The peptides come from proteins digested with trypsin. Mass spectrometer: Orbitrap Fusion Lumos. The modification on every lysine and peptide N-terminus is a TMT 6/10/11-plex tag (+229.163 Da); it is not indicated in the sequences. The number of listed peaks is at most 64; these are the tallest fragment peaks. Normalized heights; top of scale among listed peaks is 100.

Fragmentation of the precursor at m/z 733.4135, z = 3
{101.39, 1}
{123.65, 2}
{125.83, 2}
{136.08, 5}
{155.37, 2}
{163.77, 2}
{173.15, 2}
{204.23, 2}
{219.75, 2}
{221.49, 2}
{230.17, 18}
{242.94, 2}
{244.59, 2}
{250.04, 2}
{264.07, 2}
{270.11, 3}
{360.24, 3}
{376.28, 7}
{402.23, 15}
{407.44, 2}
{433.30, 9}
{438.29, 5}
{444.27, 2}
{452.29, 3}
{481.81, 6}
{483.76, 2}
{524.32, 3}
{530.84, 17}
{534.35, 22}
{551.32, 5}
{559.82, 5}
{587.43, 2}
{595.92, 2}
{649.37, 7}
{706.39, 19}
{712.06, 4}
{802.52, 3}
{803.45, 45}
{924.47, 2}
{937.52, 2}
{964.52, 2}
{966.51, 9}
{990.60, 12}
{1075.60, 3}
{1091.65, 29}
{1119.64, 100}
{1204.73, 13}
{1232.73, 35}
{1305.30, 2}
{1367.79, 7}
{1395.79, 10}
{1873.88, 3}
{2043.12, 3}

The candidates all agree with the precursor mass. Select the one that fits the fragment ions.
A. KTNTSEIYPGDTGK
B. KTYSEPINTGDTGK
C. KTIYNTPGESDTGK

Answer: A (KTNTSEIYPGDTGK). Matched b and y ion counts: 16 for A, 6 for B and 5 for C.

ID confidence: 99%
Labelled peaks:
- imm. Y, 136.08
- intact tag, 230.17
- internal PGD, 270.11
- y1, 376.28
- y6(2+), 402.23
- y2, 433.30
- b4(2+), 452.29
- y7(2+), 483.76
- y3, 534.35
- b6-H2O(2+), 551.32
- b1, 587.43
- y4, 649.37
- y5, 706.39
- b3, 802.52
- y6, 803.45
- y7, 966.51
- b5, 990.60
- a6, 1091.65
- b6, 1119.64
- a7, 1204.73
- b7, 1232.73
- a8, 1367.79
- b8, 1395.79